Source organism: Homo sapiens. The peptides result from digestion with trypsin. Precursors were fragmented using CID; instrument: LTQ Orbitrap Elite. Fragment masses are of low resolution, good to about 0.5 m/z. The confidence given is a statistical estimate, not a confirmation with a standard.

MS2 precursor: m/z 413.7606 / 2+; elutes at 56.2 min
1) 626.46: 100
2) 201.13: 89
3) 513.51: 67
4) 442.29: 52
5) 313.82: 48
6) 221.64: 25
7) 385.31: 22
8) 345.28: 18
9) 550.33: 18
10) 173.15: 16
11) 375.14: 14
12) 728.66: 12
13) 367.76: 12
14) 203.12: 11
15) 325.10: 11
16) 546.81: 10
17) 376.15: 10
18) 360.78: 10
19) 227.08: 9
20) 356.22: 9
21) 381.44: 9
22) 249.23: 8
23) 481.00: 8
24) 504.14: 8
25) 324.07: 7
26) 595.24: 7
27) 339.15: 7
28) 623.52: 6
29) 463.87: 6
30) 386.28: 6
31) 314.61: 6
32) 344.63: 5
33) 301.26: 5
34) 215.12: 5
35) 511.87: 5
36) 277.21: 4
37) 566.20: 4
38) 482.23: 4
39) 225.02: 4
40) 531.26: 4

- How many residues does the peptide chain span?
  Length: 8 residues.

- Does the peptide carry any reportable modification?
  None.

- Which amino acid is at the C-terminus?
  The residue is arginine (R).

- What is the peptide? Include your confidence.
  {"SLLAPLGR": "firm"}

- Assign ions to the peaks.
  626.46 = y6, 201.13 = b2, 513.51 = y5, 442.29 = y4, 313.82 = y6++, 221.64 = y4++, 385.31 = b4, 345.28 = y3, 173.15 = a2, 386.28 = b4 13C, 215.12 = y2-NH3

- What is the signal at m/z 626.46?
  m/z 626.46 is assigned as y6, that is, the last 6 residues (LAPLGR), charge 1+.